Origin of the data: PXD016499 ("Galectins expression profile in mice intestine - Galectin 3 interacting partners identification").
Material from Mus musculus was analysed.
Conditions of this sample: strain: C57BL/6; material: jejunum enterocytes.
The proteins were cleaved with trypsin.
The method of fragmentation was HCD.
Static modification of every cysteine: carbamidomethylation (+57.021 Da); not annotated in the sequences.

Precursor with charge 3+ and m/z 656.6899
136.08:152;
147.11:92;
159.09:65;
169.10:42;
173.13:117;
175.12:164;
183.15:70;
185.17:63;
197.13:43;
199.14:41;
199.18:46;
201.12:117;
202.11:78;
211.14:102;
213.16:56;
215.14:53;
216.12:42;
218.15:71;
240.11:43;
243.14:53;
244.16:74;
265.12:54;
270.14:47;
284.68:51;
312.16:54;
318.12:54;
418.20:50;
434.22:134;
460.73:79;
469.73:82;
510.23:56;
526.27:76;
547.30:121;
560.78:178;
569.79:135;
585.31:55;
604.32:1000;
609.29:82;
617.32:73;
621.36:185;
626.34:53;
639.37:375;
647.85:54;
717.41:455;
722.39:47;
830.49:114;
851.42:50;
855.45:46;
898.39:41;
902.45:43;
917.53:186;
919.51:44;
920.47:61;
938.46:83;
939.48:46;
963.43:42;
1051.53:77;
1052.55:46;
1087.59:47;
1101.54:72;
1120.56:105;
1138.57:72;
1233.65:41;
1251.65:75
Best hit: KEDHVLESLSLLGLVCR - almost certain, 99%
Modified residues: only the fixed ones | Precursor error: -1.6 ppm | Protein's organism: Mus musculus | Observed mass: 1967.048 Da
Peaks accounted for:
136.08:152 <?>;
147.11:92 <?>;
159.09:65 <?>;
169.10:42 <?>;
173.13:117 <internal SL-CO>;
175.12:164 <y(1)+>;
183.15:70 <?>;
185.17:63 <internal VL-CO>;
197.13:43 <?>;
199.14:41 <?>;
199.18:46 <?>;
201.12:117 <internal SL>;
202.11:78 <?>;
211.14:102 <?>;
213.16:56 <internal VL>;
215.14:53 <internal LE-CO>;
216.12:42 <?>;
218.15:71 <?>;
240.11:43 <?>;
243.14:53 <internal LE>;
244.16:74 <?>;
265.12:54 <?>;
270.14:47 <?>;
284.68:51 <?>;
312.16:54 <?>;
318.12:54 <y(2)-NH3+>;
418.20:50 <?>;
434.22:134 <y(3)+>;
460.73:79 <b(8)-H2O++>;
469.73:82 <b(8)++>;
510.23:56 <b(4)+>;
526.27:76 <b(9)++>;
547.30:121 <y(4)+>;
560.78:178 <b(10)-H2O++>;
569.79:135 <b(10)++>;
585.31:55 <?>;
604.32:1000 <y(5)+>;
609.29:82 <b(5)+>;
617.32:73 <b(11)-H2O++>;
621.36:185 <?>;
626.34:53 <b(11)++>;
639.37:375 <?>;
647.85:54 <?>;
717.41:455 <y(6)+>;
722.39:47 <b(6)+>;
830.49:114 <y(7)+>;
851.42:50 <b(7)+>;
855.45:46 <?>;
898.39:41 <?>;
902.45:43 <?>;
917.53:186 <y(8)+>;
919.51:44 <?>;
920.47:61 <?>;
938.46:83 <b(8)+>;
939.48:46 <?>;
963.43:42 <?>;
1051.53:77 <b(9)+>;
1052.55:46 <?>;
1087.59:47 <?>;
1101.54:72 <?>;
1120.56:105 <b(10)-H2O+>;
1138.57:72 <b(10)+>;
1233.65:41 <b(11)-H2O+>;
1251.65:75 <b(11)+>